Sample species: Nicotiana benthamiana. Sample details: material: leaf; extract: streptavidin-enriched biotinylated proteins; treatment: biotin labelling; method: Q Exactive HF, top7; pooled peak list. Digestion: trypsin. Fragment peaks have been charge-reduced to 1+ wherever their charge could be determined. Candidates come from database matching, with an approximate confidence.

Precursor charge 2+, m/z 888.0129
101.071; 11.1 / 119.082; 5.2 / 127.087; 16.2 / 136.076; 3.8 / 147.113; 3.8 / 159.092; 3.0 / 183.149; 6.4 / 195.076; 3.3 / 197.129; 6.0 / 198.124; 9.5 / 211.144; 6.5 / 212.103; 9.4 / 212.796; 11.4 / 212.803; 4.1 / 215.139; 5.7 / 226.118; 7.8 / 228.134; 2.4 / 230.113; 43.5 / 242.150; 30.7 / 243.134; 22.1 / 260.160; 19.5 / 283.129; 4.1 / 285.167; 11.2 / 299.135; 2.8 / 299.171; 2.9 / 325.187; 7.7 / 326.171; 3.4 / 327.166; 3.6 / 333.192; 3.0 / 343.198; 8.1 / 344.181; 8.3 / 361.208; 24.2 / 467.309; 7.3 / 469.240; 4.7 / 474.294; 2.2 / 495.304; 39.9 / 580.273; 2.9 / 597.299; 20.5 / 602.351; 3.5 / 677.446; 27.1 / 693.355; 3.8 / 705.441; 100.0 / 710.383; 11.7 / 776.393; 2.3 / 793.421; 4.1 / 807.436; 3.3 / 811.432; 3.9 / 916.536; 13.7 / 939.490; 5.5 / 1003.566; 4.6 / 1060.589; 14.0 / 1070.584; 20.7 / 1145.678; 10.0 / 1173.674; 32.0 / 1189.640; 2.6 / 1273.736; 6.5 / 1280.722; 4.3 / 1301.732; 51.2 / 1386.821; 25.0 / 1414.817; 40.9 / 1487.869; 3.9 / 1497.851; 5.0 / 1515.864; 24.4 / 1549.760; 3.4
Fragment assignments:
| m/z | ion |
|---|---|
| 260.160 | y2 +QL |
| 361.208 | y3 +T |
| 474.294 | y4 +I |
| 602.351 | y5 +Q |
| 1070.584 | y10 |
| 1280.722 | y12 +PI |
| 285.167 | b3 +AGR |
| 495.304 | b5 +PI |
| 705.441 | b7 +PI |
| 916.536 | b9 +PN |
| 1003.566 | b10 +S |
| 1060.589 | b11 +G |
| 1173.674 | b12 +L |
| 1301.732 | b13 +Q |
| 1414.817 | b14 +I |
| 1515.864 | b15 +T |
| 242.150 | y2-H2O |
| 243.134 | y2-NH3 |
| 343.198 | y3-H2O |
| 344.181 | y3-NH3 |
| 1497.851 | b15-H2O |
| 101.071 | a2 |
| 467.309 | a5 |
| 677.446 | a7 |
| 1145.678 | a12 |
| 1273.736 | a13 |
| 1386.821 | a14 |
| 1487.869 | a15 |
| 183.149 | int. PI-CO |
| 197.129 | int. IT-H2O |
| 211.144 | int. PI |
| 212.103 | int. PN |
| 215.139 | int. IT |
| 230.113 | int. TQ |
| 299.135 | int. PNS |
| 299.171 | int. GLQ |
| 325.187 | int. IPN |
| 469.240 | int. PNSGL |
| 597.299 | int. PNSGLQ |
Interpretation: AGRPIPIPNSGLQITQL, confident
Chemical formula: C79H135N23O23 | Calculated monoisotopic mass: 1774.0101 Da | Intensity explained: 84% | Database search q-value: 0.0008 | Precursor neutral mass: 1774.011 Da | Cleavage: one end was not made by the enzyme